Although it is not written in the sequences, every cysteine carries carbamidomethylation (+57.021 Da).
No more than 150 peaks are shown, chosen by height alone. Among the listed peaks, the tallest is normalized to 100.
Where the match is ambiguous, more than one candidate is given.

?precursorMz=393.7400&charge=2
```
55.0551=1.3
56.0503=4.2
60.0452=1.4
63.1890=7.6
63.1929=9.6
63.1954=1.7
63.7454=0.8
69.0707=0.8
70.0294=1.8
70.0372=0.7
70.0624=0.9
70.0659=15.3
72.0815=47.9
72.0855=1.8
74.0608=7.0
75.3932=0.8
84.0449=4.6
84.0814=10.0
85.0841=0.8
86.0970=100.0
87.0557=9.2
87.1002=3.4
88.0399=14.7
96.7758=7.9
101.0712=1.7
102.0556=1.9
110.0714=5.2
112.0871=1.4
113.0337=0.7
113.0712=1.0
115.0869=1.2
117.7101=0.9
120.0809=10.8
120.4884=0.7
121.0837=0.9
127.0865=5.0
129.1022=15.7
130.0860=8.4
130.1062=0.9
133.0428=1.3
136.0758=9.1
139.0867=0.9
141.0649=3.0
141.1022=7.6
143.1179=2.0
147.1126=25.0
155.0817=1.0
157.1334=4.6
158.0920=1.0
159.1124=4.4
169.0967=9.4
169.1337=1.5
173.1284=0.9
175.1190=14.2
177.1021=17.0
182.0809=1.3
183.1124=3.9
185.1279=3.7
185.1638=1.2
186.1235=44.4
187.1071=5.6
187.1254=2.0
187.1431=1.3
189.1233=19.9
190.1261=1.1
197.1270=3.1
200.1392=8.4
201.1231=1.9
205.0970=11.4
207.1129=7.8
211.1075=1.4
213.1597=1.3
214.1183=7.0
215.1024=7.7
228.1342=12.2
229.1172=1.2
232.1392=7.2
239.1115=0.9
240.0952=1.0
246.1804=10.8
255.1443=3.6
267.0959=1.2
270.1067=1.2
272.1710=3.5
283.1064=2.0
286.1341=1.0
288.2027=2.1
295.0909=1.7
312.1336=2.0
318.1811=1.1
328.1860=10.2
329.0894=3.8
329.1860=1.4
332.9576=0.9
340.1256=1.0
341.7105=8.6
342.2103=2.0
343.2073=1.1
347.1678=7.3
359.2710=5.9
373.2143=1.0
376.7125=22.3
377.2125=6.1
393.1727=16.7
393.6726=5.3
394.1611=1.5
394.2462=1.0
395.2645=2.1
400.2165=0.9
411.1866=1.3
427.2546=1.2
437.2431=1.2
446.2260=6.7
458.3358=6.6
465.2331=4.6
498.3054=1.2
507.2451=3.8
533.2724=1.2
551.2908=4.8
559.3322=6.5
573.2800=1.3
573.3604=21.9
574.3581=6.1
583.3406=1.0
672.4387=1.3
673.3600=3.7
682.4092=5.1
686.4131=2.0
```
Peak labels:
  72.0815 imm. V
  84.0814 imm. K-NH3
  85.0841 imm. K-NH3 13C
  86.0970 imm. L/I
  87.0557 a_1
  87.1002 imm. L/I 13C
  88.0399 imm. D
  129.1022 y_1-H2O
  130.0860 y_1-NH3
  130.1062 y_1-H2O 13C
  147.1126 y_1
  185.1638 internal VL-CO
  186.1235 a_2
  187.1071 internal VD-CO
  187.1254 a_2 13C
  213.1597 internal VL
  214.1183 b_2
  215.1024 internal VD
  246.1804 y_2
  328.1860 internal DVL
  329.1860 internal DVL 13C
  359.2710 y_3
  411.1866 b_4-NH3
  427.2546 internal VDVL
  458.3358 y_4
  573.3604 y_5
  672.4387 y_6
Matches:
#1 NVDVLVK: very high, 99%
PTMs: none
Theoretical neutral mass: 785.4647 Da
Precursor mass error: +0.9 ppm
Bonds covered: 6 of 6
Measured neutral mass: 785.465 Da

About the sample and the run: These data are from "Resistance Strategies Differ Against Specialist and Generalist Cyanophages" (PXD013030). For digestion, trypsin was used. These are HCD spectra acquired on Q Exactive.